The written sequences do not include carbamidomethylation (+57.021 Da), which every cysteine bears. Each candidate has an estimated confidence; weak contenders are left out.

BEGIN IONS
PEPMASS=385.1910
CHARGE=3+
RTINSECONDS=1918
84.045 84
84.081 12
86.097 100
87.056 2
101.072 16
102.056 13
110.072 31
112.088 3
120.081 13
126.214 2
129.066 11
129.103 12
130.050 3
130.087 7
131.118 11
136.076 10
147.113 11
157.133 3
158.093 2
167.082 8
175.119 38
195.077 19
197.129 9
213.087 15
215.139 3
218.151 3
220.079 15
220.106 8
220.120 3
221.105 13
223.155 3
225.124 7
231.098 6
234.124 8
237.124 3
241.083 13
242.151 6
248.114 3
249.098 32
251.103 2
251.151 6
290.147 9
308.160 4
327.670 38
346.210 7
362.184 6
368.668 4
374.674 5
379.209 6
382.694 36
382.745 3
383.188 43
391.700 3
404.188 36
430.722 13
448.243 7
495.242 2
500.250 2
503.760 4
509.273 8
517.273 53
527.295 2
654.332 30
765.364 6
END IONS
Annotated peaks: 175.12: y1 +R, 290.15: y2 +D, 404.19: y3 +N, 517.27: y4 +L, 654.33: y5 +H, 327.67: y5^2, 391.70: y6^2 +Q, 448.24: y7^2 +L, 158.09: y1-NH3, 500.25: y4-NH3, 765.36: y6-NH3, 382.69: y6-H2O^2, 383.19: y6-NH3^2, 503.76: y8-H2O^2, 241.08: b2-H2O, 102.06: a1, 231.10: a2, 223.16: HL-CO internal, 242.15: LQ internal, 251.15: HL internal, 379.21: LQH internal, 84.05: imm. E-H2O, 86.10: imm. L/I, 87.06: imm. N, 101.07: imm. Q, 110.07: imm. H, 112.09: imm. R-NH3
Interpretation: EELQHLNDR, 0.99
Modified residues: none | Elemental formula: C47H76N16O18 | Monoisotopic mass: 1152.5523 Da | Precursor mass error: -1.0 ppm | Matched intensity: 67% | Bonds covered: 7 of 8 | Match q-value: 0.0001 | Order not shown by the fragments: none

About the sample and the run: The sample originates from Drosophila melanogaster. Conditions of this sample: material: flight muscle. Proteolysis was carried out with trypsin. MS2 spectra: HCD, acquired on Q Exactive HF.